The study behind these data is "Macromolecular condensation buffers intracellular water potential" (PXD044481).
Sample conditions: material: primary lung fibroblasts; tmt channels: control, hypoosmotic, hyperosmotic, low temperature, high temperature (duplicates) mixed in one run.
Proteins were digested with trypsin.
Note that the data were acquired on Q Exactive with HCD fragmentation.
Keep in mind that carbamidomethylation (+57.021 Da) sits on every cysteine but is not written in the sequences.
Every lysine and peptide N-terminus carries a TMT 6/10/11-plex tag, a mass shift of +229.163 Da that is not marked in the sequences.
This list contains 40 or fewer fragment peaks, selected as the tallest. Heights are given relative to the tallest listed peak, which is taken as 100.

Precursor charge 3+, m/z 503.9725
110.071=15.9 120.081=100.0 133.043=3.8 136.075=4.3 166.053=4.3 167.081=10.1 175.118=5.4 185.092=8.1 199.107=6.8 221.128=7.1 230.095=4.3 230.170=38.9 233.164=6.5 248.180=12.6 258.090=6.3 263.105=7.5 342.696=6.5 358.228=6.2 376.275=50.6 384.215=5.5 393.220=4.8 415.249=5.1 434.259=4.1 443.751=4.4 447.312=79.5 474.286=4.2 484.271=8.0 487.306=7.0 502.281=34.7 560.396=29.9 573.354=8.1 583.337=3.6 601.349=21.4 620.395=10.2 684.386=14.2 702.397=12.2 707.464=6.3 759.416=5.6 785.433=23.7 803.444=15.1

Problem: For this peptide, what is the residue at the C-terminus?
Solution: Lysine, i.e. K.

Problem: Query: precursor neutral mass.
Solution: 1508.896 Da, found by subtracting 1.00728 from the m/z and multiplying the difference by 3.

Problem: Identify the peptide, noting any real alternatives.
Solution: QGSVTTFLAK
Match probability: 99%

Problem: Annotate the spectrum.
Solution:
120.081: imm F
447.312: y2
376.275: y1
230.170: cleaved tag
502.281: b3
560.396: y3
785.433: b6-H2O
601.349: b4
803.444: b6
684.386: b5-H2O
702.397: b5
573.354: a4
484.271: b3-H2O
707.464: y4
358.228: b1
415.249: b2
474.286: a3
583.337: b4-H2O